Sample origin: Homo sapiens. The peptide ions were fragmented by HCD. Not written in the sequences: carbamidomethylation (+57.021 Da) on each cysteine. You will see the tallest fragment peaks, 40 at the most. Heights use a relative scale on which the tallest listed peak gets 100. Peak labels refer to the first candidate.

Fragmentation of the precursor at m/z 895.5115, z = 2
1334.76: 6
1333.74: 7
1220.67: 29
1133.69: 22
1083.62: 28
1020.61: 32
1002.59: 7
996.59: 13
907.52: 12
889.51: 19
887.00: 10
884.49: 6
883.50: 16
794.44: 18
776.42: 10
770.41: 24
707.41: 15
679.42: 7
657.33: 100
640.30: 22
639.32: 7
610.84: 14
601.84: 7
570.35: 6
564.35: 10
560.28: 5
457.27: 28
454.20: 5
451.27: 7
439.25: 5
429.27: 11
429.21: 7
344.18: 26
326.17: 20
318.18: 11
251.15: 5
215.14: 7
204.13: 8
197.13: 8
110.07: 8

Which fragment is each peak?
204.13 (y2 +GK), 318.18 (y3 +N), 560.28 (y5 +NQ), 657.33 (y6 +P), 770.41 (y7 +L), 883.50 (y8 +L), 996.59 (y9 +I), 1083.62 (y10 +S), 1220.67 (y11 +H), 610.84 (y11++), 215.14 (b2 +IT), 344.18 (b3 +E), 457.27 (b4 +I), 570.35 (b5 +I), 707.41 (b6 +H), 794.44 (b7 +S), 907.52 (b8 +I), 1020.61 (b9 +L), 1133.69 (b10 +L), 429.21 (y4-NH3), 640.30 (y6-NH3), 601.84 (y11-H2O++), 197.13 (b2-H2O), 326.17 (b3-H2O), 439.25 (b4-H2O), 776.42 (b7-H2O), 889.51 (b8-H2O), 1002.59 (b9-H2O), 429.27 (a4), 679.42 (a6), 887.00 (parent-NH3++), 251.15 (int IH), 451.27 (int IIHS), 454.20 (int PNQN), 110.07 (immonium H)

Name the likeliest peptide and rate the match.
ITEIIHSILLPNQNGK (99%)

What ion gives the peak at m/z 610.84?
Peak m/z 610.84 -> y11++: the last 11 residues (HSILLPNQNGK), charge 2+.

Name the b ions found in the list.
b2, b3, b4, b5, b6, b7, b8, b9 and b10.

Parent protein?
BPI fold-containing family B member 1 (BPIFB1, Q8TDL5), residues 426 to 441.

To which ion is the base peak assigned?
The ion y6 gives the peak at m/z 657.33; it corresponds to the last 6 residues (PNQNGK), charge 1+.